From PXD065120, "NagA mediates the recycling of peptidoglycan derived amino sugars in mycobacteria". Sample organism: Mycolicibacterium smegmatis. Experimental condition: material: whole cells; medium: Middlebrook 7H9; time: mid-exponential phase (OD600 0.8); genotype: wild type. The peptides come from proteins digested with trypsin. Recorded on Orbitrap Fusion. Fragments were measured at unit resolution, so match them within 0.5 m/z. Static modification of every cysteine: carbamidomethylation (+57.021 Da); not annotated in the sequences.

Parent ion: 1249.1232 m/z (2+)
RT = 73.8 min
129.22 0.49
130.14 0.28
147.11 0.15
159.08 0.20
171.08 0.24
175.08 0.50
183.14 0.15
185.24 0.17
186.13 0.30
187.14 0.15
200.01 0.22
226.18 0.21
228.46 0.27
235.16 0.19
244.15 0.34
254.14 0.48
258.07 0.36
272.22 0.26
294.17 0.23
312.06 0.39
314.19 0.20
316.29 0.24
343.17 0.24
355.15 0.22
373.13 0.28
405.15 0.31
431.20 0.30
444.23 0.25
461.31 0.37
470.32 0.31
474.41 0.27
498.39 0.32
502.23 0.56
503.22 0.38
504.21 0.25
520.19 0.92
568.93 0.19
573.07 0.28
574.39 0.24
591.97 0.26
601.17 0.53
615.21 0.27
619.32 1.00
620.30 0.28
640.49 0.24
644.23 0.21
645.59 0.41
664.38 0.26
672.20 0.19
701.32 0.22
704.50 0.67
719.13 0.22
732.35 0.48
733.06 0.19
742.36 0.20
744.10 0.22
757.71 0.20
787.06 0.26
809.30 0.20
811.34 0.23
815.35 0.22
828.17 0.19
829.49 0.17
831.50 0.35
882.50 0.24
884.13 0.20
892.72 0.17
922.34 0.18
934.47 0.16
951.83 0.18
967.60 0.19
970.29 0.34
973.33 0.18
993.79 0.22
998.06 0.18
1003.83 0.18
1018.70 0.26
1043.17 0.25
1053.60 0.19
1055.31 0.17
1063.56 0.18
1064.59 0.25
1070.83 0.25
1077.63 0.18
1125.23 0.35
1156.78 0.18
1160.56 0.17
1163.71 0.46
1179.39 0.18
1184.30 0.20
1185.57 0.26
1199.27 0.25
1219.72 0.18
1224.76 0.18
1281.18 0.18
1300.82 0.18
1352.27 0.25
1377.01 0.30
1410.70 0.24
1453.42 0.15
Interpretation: AGEFDVIVAGGQESM[Oxidation]SQAPHLLPK (0.99)
Calculated mass: 2496.2319 Da | Intensity explained: 26% | Source protein: Probable acetyl-CoA acetyltransferase (MSMEG_4920, A0R1Y7) | Residues: 100-123 | Organism: Mycolicibacterium smegmatis | Order taken from the database: A1-E3, A9-E13, S14-A18, P19-H20
Peaks accounted for: 129.22: b2 or y1-H2O; 147.11: y1; 226.18: y2-H2O; 244.15: y2; 258.07: b3; 405.15: b4; 470.32: y4; 502.23: b5-H2O; 520.19: b5; 601.17: b6-H2O; 619.32: b6; 620.30: b6 M+1; 704.50: y6; 732.35: b7; 831.50: b8; 1224.76: y11